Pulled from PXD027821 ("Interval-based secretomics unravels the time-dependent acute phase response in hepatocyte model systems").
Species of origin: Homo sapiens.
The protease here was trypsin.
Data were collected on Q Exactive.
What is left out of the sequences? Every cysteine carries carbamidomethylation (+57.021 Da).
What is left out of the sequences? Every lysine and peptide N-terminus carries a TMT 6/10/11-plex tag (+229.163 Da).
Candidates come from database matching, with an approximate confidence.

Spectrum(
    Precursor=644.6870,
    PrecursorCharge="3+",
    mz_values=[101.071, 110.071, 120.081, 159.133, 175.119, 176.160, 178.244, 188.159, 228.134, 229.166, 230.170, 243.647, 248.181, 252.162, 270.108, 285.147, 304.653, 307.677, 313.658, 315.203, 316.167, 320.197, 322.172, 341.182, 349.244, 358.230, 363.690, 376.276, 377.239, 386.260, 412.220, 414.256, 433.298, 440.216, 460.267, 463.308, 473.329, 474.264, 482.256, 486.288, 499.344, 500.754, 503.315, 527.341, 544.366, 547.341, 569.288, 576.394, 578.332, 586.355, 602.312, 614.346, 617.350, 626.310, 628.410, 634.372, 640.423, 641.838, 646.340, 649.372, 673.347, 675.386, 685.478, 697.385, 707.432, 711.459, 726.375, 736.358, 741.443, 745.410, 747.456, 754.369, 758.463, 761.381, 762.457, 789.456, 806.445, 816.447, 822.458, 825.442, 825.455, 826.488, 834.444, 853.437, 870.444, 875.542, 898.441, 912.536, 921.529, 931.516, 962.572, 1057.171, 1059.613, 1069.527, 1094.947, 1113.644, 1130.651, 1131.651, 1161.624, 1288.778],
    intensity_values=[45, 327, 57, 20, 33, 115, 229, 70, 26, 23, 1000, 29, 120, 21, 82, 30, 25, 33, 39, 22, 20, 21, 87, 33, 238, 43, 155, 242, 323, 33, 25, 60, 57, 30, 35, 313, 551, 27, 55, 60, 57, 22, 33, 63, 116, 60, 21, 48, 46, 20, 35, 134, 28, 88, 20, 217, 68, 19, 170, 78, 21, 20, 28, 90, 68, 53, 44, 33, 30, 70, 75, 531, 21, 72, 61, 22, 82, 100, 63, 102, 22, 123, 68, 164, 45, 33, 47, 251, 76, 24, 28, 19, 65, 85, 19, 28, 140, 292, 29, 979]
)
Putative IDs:
1) QQQM[+15.9949]HIVDMLSK (0.99)
Formula: C77[13C]8H144N20[15N]2O24S2
Theoretical neutral mass: 1931.0374 Da
Mass error: +0.9 ppm
Share of listed intensity explained: 28%
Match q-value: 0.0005
Neutral mass: 1931.039 Da
Assigned peaks:
101.071	Imm-Q
110.071	Imm-H
230.170	cleaved tag
358.230	b1
376.276	y1
463.308	y2
486.288	b2
576.394	y3
586.355	a3
614.346	b3
697.385	b4-CH4SO
707.432	y4
726.375	b10-H2O(2+)
761.381	b4
822.458	y5
834.444	b5-CH4SO
870.444	a5
898.441	b5
921.529	y6
1161.624	b8-CH4SO